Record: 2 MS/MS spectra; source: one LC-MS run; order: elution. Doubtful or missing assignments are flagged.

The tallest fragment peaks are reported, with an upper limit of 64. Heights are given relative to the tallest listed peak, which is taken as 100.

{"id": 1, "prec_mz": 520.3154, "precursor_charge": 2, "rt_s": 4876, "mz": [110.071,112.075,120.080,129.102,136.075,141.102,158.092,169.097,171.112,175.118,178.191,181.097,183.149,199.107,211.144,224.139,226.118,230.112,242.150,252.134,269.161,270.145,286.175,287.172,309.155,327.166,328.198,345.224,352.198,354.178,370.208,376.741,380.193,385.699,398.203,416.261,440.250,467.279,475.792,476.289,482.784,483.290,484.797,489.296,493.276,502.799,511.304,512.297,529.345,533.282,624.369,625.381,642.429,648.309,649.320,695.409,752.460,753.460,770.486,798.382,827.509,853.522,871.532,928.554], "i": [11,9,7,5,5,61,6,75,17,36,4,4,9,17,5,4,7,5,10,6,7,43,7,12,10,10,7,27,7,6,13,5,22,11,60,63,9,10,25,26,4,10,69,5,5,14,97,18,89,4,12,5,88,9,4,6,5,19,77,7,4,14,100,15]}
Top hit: unknown

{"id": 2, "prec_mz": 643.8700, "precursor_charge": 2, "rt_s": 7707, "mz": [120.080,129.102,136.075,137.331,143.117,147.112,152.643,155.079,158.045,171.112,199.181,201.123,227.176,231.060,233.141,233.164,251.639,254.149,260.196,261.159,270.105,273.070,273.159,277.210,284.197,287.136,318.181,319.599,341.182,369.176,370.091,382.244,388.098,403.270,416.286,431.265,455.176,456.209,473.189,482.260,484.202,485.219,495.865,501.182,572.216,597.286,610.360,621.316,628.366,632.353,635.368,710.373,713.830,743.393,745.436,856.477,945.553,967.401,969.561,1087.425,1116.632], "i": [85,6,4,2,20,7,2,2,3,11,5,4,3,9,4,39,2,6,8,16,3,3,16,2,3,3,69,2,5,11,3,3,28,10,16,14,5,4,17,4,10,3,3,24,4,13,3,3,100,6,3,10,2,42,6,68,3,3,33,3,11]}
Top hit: no confident match

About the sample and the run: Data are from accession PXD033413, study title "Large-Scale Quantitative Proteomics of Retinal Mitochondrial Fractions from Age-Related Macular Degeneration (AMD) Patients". Source organism: Homo sapiens. The sample: material: retinal pigment epithelium, organelle-enriched fraction; clinical group: no AMD (Minnesota Grading System stage 1). Digestion: trypsin. What were the spectra measured on? Orbitrap Fusion Lumos.